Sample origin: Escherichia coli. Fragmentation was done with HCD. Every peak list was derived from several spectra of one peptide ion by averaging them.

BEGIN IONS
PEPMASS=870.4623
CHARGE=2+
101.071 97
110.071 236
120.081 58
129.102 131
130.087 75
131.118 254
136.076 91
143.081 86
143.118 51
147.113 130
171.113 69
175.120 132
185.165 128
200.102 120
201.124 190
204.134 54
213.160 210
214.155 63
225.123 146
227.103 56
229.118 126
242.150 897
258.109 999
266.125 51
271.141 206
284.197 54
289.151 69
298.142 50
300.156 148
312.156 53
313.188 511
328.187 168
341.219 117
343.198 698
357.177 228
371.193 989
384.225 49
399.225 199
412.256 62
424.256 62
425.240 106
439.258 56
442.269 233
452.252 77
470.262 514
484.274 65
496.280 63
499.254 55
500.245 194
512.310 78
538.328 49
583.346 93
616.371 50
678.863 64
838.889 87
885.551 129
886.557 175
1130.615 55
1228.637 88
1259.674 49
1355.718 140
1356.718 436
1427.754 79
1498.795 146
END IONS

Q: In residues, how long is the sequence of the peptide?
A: The peptide is 16 residues long.

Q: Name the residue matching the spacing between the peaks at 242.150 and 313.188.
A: It works out to 71.038, which fits alanine (A) (residue mass 71.037).

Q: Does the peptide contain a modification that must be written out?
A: Yes; citrullination on R10.

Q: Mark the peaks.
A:
147.11: y(1)
204.13: y(2)
616.37: y(6)
886.56: y(8)
1130.62: y(10)
1259.67: y(11)
1356.72: y(12)
678.86: y(12) 2+
1427.75: y(13)
1498.80: y(14)
242.15: b(2)
313.19: b(3)
384.23: b(4)
129.10: y(1)-H2O
130.09: y(1)-NH3
225.12: b(2)-NH3
214.16: a(2)
271.14: internal QAA
298.14: internal APE
470.26: internal PTLTG
101.07: immonium Q

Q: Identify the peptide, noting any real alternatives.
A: {"LQAAPEEDLR(cit)PTLTGK": "99%"}